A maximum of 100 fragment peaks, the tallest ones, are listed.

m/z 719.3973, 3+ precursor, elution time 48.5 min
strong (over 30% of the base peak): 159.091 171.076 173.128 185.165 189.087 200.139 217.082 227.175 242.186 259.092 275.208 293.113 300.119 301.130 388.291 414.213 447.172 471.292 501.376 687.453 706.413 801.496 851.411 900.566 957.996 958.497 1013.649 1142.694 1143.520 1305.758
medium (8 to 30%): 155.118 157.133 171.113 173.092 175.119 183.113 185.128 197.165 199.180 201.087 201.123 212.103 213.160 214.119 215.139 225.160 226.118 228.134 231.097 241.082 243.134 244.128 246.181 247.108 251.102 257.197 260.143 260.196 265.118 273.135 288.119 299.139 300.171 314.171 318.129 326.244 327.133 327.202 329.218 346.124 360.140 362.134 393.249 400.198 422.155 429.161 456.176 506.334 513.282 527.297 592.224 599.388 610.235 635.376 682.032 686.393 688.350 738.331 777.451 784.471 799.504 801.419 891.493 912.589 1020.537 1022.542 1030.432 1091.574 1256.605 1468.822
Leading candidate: IKSTEEYYELVNWLLKK
Certainty: high
Lower-ranked matches: none
Monoisotopic mass: 2155.1565 Da; Precursor mass error: +6.3 ppm; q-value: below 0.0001; Protein: Thiol:disulfide interchange protein (dsbA, B6ENZ4); Precursor neutral mass: 2155.170 Da; Order not fixed by the main ion series: I1-K2, T4-E6
Peaks accounted for: immonium W = 159.091, b2-NH3 = 225.160, b2 = 242.186, y2-H2O = 257.197, y2 = 275.208, int STE-H2O = 300.119, int STE = 318.129, int LVN = 327.202, b3 = 329.218, int TEE = 360.140, y3 = 388.291, int VNW = 400.198, int NWL = 414.213, int EEY = 422.155, int STEE = 447.172, int EYY = 456.176, y4 = 501.376, int LVNW = 513.282, int NWLL = 527.297, y5 = 687.453, b6 = 688.350, y6-NH3 = 784.471, y6 = 801.496, b7 = 851.411, y7 = 900.566, y15²⁺ = 957.996, y15²⁺ isotope = 958.497, y8 = 1013.649, y9 = 1142.694, b9 = 1143.520, b10 = 1256.605, y10 = 1305.758, y11 = 1468.822

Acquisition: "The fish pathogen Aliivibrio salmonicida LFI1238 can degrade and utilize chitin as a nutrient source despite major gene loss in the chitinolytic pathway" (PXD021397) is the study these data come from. This one is from Aliivibrio salmonicida LFI1238. Peptides were generated by digestion with trypsin. Spectra from Q Exactive, fragmentation method HCD.